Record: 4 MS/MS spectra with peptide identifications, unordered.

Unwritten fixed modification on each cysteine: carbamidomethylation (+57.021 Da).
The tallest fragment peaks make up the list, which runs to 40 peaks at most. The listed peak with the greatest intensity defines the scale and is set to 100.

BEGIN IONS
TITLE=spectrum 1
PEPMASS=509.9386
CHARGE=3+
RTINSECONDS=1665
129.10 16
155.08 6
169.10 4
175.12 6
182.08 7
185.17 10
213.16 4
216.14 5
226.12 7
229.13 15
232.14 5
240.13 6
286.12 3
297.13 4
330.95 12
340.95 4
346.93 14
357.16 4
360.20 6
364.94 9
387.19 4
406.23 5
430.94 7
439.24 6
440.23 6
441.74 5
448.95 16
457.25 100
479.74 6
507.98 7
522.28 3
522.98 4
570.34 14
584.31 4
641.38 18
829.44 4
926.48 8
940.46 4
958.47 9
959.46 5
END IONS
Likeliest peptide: SKEKEPGMALPQGR - 0.99
Explained peaks: 155.08 is internal PG; 175.12 is y1; 216.14 is b2; 226.12 is internal PQ; 229.13 is y4^2; 232.14 is y2; 286.12 is internal PGM; 357.16 is internal PGMA; 360.20 is y3; 387.19 is internal EKE; 439.24 is y4-18; 440.23 is y4-17; 457.25 is y4; 479.74 is b9^2; 570.34 is y5; 584.31 is b5-18; 641.38 is y6; 829.44 is y8; 926.48 is y9; 940.46 is b9-18; 958.47 is b9

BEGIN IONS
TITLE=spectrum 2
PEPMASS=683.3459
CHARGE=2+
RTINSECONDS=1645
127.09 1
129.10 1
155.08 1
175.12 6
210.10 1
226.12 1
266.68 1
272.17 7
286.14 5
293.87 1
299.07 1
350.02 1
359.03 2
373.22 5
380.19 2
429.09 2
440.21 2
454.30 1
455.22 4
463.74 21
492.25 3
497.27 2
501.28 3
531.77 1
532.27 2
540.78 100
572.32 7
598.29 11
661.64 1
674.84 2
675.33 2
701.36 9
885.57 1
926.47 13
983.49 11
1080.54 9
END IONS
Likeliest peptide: LGDPGPQEAQTPR - 0.99
Explained peaks: 127.09 is internal PG-28; 155.08 is internal PG; 175.12 is y1; 226.12 is internal PQ; 272.17 is y2; 286.14 is b3; 373.22 is y3; 380.19 is internal PGPQ; 440.21 is b5; 455.22 is y8-17^2; 463.74 is y8^2; 492.25 is y9^2; 501.28 is y4; 531.77 is y10-18^2; 532.27 is y10-17^2; 540.78 is y10^2; 572.32 is y5; 598.29 is y11^2; 701.36 is y6; 926.47 is y8; 983.49 is y9; 1080.54 is y10

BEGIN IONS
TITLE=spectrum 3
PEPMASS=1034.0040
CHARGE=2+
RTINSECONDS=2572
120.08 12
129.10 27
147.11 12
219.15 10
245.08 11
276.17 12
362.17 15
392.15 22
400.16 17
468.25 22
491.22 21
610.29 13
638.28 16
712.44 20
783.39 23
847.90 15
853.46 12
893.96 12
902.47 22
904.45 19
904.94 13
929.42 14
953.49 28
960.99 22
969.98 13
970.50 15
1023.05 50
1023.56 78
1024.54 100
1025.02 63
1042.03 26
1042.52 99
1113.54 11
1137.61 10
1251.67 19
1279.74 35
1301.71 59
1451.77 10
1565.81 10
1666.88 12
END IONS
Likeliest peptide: FDHTNSLNIAGLSLDFSSK picked at isotope +1 - 0.90
Explained peaks: 120.08 is immonium F; 129.10 is y1-18; 147.11 is y1; 400.16 is b3; 468.25 is y4; 783.39 is y7; 893.96 is y17-17^2; 902.47 is y17^2; 929.42 is b8; 953.49 is y9; 1024.54 is y10; 1113.54 is b10; 1137.61 is y11; 1251.67 is y12; 1451.77 is y14; 1565.81 is y15; 1666.88 is y16

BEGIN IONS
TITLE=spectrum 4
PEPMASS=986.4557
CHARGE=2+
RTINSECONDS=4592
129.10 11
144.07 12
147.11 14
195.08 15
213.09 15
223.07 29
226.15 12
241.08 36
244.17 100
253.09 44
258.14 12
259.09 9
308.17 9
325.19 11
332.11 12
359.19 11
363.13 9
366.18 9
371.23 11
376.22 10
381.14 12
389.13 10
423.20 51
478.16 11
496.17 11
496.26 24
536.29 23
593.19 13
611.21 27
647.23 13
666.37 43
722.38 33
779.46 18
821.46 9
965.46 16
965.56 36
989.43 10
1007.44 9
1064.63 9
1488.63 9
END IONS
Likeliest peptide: [Acetyl]-ESGTDDFNVWIGLHDPK - 0.90
Explained peaks: 129.10 is y1-18; 144.07 is a1; 147.11 is y1; 226.15 is y2-18; 241.08 is b2-18; 244.17 is y2; 259.09 is b2; 308.17 is internal GLH; 332.11 is internal TDD; 359.19 is y3; 366.18 is internal LHD; 389.13 is internal GTDD; 423.20 is internal GLHD

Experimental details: Sampled organism(s): Homo sapiens. The peptides come from proteins digested with trypsin. Which fragmentation method? HCD.